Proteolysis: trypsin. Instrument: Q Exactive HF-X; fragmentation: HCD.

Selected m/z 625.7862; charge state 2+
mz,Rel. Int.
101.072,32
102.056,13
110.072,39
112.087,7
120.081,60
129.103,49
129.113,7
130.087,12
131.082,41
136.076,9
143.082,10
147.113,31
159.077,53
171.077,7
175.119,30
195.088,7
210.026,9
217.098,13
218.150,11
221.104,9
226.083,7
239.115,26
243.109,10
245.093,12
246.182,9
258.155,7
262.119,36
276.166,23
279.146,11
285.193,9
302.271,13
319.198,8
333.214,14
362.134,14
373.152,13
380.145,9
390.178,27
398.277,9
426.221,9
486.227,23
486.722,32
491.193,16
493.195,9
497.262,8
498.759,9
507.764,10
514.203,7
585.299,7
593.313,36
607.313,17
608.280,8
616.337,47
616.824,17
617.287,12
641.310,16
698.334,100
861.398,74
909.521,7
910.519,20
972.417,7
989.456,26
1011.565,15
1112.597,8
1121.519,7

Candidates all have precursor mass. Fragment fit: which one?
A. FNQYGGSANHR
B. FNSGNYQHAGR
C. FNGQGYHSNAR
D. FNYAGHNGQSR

Final answer: A, FNQYGGSANHR.

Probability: 99%
Ion assignments: 175.119 -> y1, 426.221 -> y3, 497.262 -> y4, 641.310 -> y6, 698.334 -> y7, 861.398 -> y8, 989.456 -> y9, 262.119 -> b2, 390.178 -> b3, 486.227 -> y9-18(2+), 486.722 -> y9-17(2+), 245.093 -> b2-17, 373.152 -> b3-17, 131.082 -> SA-28 internal, 159.077 -> SA internal, 243.109 -> NQ internal, 101.072 -> immonium Q, 110.072 -> immonium H, 112.087 -> immonium R-17, 120.081 -> immonium F, 129.113 -> immonium R, 136.076 -> immonium Y